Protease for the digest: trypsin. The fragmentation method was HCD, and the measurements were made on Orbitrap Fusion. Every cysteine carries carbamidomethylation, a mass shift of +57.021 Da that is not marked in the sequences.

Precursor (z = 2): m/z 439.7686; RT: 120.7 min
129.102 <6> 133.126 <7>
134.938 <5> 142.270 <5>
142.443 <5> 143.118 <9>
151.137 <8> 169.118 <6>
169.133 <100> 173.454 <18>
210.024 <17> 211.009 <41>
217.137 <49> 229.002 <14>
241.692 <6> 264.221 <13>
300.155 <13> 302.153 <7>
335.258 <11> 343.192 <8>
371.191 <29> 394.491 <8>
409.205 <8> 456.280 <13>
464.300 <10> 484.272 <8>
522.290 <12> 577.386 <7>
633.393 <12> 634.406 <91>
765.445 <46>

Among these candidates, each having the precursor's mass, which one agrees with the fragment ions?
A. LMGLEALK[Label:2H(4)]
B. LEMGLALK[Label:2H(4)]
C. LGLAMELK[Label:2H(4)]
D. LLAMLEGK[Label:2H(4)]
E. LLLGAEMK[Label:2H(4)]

A. b and y ions with a match: 8 for A, 4 for B, 3 for C, 2 for D and 2 for E.

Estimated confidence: very high, 99%
Fragment ions:
  133.126 y1-H2O
  151.137 y1
  217.137 a2
  264.221 y2
  300.155 int GLE
  302.153 b3
  335.258 y3
  371.191 int GLEA
  464.300 y4
  577.386 y5
  634.406 y6
  765.445 y7